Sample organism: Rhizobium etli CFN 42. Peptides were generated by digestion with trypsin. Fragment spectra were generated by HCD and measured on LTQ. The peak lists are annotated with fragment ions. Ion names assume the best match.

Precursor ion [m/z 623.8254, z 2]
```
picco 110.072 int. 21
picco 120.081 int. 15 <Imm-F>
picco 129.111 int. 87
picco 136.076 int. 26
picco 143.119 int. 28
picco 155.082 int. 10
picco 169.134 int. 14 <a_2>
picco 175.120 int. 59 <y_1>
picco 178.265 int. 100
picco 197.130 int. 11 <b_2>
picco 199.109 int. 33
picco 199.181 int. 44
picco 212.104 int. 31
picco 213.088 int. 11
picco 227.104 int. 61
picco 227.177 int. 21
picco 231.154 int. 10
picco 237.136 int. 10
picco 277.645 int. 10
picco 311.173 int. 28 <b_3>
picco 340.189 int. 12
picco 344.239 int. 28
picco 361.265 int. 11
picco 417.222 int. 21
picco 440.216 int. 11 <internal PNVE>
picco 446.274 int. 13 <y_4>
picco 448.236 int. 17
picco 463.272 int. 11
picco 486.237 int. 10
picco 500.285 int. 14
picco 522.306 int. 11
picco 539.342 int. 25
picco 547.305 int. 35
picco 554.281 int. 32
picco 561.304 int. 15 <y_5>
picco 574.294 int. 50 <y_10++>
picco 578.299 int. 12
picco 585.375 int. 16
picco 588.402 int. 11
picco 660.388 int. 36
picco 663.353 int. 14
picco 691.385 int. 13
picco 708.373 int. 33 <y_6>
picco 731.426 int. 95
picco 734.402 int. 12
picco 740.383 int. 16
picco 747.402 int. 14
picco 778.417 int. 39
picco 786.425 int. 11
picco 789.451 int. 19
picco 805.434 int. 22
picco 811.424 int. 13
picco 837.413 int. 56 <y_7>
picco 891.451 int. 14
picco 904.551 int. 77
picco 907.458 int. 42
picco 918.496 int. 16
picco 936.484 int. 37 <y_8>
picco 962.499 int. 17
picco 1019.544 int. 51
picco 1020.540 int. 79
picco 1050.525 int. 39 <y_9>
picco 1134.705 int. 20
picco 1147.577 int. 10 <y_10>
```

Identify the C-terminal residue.
Residue: arginine (R).

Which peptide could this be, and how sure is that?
{"VPNVEFDAISR": "99%"}

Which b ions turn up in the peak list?
b2 and b3.

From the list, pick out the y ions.
y1, y4, y5, y6, y7, y8, y9 and y10.